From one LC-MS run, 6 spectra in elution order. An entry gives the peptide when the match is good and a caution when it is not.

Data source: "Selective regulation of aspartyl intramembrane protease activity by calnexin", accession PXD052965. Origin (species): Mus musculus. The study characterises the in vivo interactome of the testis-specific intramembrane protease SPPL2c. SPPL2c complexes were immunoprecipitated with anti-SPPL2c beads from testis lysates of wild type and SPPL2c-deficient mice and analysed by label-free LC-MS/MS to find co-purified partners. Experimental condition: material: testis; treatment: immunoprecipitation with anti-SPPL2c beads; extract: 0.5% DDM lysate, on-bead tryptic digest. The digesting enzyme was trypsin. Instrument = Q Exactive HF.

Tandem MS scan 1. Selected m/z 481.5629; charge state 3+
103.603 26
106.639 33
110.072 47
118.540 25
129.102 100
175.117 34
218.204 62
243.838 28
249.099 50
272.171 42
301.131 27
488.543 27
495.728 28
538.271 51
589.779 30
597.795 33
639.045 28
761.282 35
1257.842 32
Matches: no reliable match

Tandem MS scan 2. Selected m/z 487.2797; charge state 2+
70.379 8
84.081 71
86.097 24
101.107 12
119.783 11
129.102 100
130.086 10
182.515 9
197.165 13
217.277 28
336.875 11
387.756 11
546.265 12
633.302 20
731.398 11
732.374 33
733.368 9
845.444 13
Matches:
1. KIVSGPGGMK [90%]
What each peak is: {"84.081": "imm K-NH3", "86.097": "imm L/I", "101.107": "a1+", "129.102": "y1-H2O+", "130.086": "y1-NH3+", "546.265": "y6+", "633.302": "y7+", "732.374": "y8+", "733.368": "y8+ 13C", "845.444": "y9+"}

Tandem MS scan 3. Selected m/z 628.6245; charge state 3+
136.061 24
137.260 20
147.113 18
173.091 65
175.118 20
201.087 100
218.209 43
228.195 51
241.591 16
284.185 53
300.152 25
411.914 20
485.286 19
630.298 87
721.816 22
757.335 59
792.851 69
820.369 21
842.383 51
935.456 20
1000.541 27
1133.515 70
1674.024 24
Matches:
1. AEVAAGDHPTDAEMKGER [90%]
What each peak is: {"173.091": "a2+", "175.118": "y1+", "201.087": "b2+", "300.152": "b3+", "721.816": "y13++", "757.335": "y14++", "792.851": "y15++", "842.383": "y16++", "1133.515": "y10+"}

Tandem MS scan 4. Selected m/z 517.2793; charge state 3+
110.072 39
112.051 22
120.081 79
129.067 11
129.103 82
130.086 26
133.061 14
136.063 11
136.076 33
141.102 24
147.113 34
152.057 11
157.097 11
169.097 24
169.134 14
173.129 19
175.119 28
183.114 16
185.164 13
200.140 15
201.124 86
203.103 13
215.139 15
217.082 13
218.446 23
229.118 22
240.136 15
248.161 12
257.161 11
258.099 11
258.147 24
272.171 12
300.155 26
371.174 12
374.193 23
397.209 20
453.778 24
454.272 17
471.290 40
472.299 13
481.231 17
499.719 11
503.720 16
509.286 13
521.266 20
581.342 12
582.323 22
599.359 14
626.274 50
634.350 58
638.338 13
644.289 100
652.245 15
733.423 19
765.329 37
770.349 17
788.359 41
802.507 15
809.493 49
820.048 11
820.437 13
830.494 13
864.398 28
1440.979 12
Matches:
1. KPEDSSPPLQPVQK [90%]
What each peak is: {"129.103": "y1-H2O+", "130.086": "y1-NH3+", "147.113": "y1+", "169.097": "b3-H2O++", "257.161": "y2-H2O+", "258.147": "y2-NH3+", "371.174": "b7++", "453.778": "y8++", "454.272": "y4-NH3+", "471.290": "y4+", "472.299": "y4+ 13C", "582.323": "y5-NH3+", "599.359": "y5+", "626.274": "b6-H2O+", "638.338": "b12++", "644.289": "b6+", "809.493": "y7+"}

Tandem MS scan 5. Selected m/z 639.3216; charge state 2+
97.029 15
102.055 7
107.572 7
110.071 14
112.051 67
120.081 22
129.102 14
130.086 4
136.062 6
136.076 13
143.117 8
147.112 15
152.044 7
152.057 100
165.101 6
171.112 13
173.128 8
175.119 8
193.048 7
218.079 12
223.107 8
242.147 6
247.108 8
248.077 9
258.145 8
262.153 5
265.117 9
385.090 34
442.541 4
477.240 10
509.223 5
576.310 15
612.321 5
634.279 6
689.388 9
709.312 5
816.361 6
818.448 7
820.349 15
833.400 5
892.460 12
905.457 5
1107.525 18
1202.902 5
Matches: unassigned

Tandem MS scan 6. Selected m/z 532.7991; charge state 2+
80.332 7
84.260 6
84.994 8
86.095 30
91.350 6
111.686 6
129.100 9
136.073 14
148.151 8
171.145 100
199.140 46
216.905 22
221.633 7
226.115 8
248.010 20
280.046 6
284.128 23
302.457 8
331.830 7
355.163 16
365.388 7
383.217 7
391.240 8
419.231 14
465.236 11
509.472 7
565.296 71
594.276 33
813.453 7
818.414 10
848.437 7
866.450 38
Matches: no reliable match